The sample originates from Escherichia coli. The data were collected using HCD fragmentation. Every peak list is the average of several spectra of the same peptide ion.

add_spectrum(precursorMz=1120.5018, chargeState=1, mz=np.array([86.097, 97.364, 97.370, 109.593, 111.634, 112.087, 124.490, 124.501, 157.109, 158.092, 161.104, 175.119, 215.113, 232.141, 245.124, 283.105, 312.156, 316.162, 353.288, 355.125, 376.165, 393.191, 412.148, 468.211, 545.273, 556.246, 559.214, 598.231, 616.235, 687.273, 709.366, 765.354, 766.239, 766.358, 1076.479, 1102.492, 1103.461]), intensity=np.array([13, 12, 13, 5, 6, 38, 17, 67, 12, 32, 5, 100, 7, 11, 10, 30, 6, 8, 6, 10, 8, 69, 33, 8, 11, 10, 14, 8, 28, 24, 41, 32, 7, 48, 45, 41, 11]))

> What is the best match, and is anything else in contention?
Q[-17.0265]GNEFGATTGR
Conf.: 0.99

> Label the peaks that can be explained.
y1 175.119, y2 232.141, y7 709.366, b3 283.105, b4 412.148, b5 559.214, b6 616.235, b7 687.273, y1-H2O 157.109, y6-NH3 545.273, b6-H2O 598.231, precursor-H2O 1102.492, precursor-NH3 1103.461, Imm-R-NH3 112.087

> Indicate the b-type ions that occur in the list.
b3, b4, b5, b6 and b7.

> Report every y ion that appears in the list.
y1, y2 and y7.

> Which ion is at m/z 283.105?
m/z 283.105, ion b3, the first 3 residues (QGN), charge 1+.

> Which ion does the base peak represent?
What appears at m/z 175.119 is y1, namely the last residue (R), charge 1+.